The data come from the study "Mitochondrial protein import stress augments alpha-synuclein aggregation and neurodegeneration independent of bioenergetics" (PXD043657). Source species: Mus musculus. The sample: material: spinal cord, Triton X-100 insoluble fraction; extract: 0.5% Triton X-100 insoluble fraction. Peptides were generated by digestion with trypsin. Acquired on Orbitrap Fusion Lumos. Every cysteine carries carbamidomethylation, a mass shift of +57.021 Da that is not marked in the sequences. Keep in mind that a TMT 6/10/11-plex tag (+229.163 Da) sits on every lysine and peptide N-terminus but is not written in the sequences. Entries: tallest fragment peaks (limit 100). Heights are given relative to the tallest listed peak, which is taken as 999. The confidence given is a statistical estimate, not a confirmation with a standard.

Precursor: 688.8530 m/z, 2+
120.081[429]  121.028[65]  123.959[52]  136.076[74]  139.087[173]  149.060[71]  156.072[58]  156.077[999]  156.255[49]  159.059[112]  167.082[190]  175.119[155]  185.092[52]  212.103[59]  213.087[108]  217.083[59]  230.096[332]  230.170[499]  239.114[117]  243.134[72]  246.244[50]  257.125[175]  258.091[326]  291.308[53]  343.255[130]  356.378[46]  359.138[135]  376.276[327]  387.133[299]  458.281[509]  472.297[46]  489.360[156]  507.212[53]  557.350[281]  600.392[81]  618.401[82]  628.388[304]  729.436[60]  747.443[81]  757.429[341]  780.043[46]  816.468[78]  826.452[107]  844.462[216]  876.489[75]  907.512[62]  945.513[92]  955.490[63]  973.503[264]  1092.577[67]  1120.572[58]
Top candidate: LDVAESEFTH
Reliability: 0.99
Modified residues: only the fixed ones
Theoretical neutral mass: 1375.6823 Da
Matched intensity: 59%
Observed mass: 1375.691 Da
Residues whose order the peaks leave open: none
Interpreted peaks: {"120.081": "imm(F)", "156.077": "y(1)", "217.083": "internal ES", "230.170": "whole tag", "239.114": "y(2)-H2O", "257.125": "y(2)", "343.255": "b(1)", "458.281": "b(2)", "557.350": "b(3)", "600.392": "a(4)", "628.388": "b(4)", "729.436": "a(5)", "757.429": "b(5)", "816.468": "a(6)", "826.452": "b(6)-H2O", "844.462": "b(6)", "945.513": "a(7)", "955.490": "b(7)-H2O", "973.503": "b(7)", "1092.577": "a(8)", "1120.572": "b(8)"}